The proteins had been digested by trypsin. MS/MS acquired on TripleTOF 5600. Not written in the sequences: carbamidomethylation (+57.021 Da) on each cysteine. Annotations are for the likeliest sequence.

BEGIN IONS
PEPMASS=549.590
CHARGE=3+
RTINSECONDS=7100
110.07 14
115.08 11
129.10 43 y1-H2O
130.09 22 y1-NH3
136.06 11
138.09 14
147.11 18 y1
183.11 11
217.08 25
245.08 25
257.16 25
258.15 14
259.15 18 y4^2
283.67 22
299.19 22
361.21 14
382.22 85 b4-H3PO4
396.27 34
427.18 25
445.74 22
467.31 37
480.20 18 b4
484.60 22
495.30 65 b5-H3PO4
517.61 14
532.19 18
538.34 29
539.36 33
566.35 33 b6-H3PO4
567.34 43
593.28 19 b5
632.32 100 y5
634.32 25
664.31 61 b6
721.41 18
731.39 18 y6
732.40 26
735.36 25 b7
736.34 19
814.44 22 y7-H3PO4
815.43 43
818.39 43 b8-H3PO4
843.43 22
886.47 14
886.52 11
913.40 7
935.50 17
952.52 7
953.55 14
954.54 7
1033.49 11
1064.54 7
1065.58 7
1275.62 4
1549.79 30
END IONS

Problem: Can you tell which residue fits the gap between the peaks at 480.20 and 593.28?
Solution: The separation is 113.08, consistent with leucine or isoleucine (L/I) at residue mass 113.08.

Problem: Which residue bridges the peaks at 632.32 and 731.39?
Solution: The separation is 99.07, consistent with valine (V) at residue mass 99.07.

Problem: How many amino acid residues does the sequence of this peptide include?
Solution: A total of 14 residues.

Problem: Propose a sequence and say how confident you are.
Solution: AART(+79.97)IAAT(+79.97)VDEIQK (prob. 99%)

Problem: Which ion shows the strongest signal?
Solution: m/z 632.32 is y5: the last 5 residues (DEIQK), charge 1+.